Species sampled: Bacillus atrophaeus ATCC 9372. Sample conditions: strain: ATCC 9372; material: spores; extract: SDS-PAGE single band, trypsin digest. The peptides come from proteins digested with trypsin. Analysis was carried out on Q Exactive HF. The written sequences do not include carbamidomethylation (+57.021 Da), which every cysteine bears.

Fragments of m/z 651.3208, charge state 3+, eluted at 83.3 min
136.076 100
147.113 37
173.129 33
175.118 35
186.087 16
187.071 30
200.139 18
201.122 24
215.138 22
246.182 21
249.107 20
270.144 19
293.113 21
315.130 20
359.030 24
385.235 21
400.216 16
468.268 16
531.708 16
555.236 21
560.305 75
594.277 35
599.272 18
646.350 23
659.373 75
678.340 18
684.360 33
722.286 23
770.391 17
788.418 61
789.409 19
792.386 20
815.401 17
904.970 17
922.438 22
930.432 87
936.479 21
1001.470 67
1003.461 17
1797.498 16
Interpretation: ELRGVEMDAYEVGQEVK (99%)
Modified residues: none | Elemental formula: C83H134N22O30S | Calculated mass: 1950.9357 Da | Error: +2.5 ppm | Share of listed intensity explained: 58% | Cleavages seen: 9 of 16 | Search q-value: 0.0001 | Organism: Bacillus atrophaeus | Measured neutral mass: 1950.941 Da | Order not shown by the fragments: E1-E6, G13-E15
Peak annotations:
y1: 147.113
y2: 246.182
y5: 560.305
y6: 659.373
y7: 788.418
b6: 684.360
b7: 815.401
b8: 930.432
b9: 1001.470
y7-H2O: 770.391
a2: 215.138
internal-GQ: 186.087
internal-DA: 187.071
internal-YE: 293.113
internal-GQE: 315.130
immonium Y: 136.076